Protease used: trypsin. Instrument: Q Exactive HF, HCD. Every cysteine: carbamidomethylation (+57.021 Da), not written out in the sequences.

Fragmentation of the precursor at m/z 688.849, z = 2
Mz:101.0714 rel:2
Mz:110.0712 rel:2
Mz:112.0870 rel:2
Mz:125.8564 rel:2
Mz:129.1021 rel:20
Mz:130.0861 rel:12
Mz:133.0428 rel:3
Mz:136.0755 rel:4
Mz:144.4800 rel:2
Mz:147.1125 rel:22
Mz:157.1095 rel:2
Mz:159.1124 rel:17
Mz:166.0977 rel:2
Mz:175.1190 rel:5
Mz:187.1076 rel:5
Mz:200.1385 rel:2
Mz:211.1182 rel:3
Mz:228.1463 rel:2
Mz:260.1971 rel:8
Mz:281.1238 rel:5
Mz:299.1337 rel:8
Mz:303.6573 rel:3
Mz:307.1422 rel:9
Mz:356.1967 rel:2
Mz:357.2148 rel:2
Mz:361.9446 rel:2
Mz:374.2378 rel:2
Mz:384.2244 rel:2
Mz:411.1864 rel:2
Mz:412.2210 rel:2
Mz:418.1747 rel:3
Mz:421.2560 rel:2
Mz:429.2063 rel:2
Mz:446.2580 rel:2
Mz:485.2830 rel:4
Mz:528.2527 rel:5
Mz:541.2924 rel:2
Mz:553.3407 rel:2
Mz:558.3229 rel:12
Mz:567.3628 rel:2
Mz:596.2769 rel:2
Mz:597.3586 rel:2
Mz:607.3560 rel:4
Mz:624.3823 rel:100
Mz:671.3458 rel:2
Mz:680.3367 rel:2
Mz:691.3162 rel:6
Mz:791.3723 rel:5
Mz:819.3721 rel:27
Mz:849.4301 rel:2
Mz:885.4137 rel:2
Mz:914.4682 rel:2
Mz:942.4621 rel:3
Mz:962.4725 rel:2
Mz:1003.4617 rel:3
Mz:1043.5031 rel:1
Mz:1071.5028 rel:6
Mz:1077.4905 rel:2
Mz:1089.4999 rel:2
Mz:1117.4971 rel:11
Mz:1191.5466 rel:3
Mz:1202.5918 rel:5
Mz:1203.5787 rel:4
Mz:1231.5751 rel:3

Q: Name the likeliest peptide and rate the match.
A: ARGNEYQPSNIK, probability 99%

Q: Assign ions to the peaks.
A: b(7) = 819.37, y(1) = 147.11, y(1)-H2O = 129.10, y(5) = 558.32, y(1)-NH3 = 130.09, b(10) = 1117.50, y(2) = 260.20, int(PSN) = 299.13, b(6) = 691.32, a(7) = 791.37, int(PSN-H2O) = 281.12, b(5) = 528.25, imm(Y) = 136.08, b(2)-NH3 = 211.12, b(9) = 1003.46, a(10) = 1089.50, b(2) = 228.15, y(3) = 374.24, y(5)-NH3 = 541.29, imm(R-NH3) = 112.09, y(7) = 849.43, imm(Q) = 101.07, int(PSNI) = 412.22, precursor-NH3^2 = 680.34, y(3)-NH3 = 357.21

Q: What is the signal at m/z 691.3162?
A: mz=691.3162; ion=b(6); description=the first 6 residues (ARGNEY), charge 1+

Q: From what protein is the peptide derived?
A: Large ribosomal subunit protein bL34m (MRPL34, Q9BQ48, Homo sapiens), residues 48 to 59.

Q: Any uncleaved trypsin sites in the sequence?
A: Missed cleavage count: 1; located after R2.